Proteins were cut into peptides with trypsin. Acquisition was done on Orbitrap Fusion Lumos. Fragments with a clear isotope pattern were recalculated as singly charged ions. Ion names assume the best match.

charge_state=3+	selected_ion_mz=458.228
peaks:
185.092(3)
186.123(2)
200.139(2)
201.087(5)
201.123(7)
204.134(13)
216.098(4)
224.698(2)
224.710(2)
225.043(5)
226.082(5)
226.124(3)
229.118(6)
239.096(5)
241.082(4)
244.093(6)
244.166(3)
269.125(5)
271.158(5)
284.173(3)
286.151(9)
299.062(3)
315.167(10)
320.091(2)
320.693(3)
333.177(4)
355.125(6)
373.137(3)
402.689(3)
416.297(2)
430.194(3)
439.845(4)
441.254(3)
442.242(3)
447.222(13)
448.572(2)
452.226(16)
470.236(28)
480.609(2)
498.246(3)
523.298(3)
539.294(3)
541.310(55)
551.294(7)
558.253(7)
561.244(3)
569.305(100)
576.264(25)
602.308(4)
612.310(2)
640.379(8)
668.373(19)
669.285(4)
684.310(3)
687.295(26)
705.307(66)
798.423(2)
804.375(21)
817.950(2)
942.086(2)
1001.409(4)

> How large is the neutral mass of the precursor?
By the relation M = (m/z − 1.00728) × 3, M is 1371.662 Da.

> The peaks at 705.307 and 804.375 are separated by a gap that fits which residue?
The gap is 99.068, which matches valine (V), residue mass 99.068.

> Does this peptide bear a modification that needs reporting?
No modification to report.

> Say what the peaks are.
m/z 204.134: y2
m/z 333.177: y3
m/z 447.222: y4
m/z 576.264: y5
m/z 705.307: y6
m/z 804.375: y7
m/z 402.689: y7++
m/z 452.226: y8++
m/z 286.151: b2
m/z 470.236: b4
m/z 569.305: b5
m/z 668.373: b6
m/z 186.123: y2-H2O
m/z 315.167: y3-H2O
m/z 430.194: y4-NH3
m/z 558.253: y5-H2O
m/z 687.295: y6-H2O
m/z 269.125: b2-NH3
m/z 551.294: b5-H2O
m/z 442.242: a4
m/z 541.310: a5
m/z 640.379: a6
m/z 185.092: PS internal
m/z 201.123: VE-CO internal
m/z 216.098: EN-CO internal
m/z 226.082: EN-H2O internal
m/z 229.118: VE internal
m/z 244.093: EN internal
m/z 355.125: EEN-H2O internal
m/z 373.137: EEN internal

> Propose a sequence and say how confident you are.
ERPSVVEENEGK
Assignment confidence: 99%

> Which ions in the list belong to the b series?
b2, b4, b5 and b6.

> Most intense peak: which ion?
You are looking at b5 at m/z 569.305, which corresponds to the first 5 residues (ERPSV), charge 1+.

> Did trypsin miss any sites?
Zero.

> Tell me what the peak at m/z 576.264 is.
mz=576.264; ion=y5; description=the last 5 residues (ENEGK), charge 1+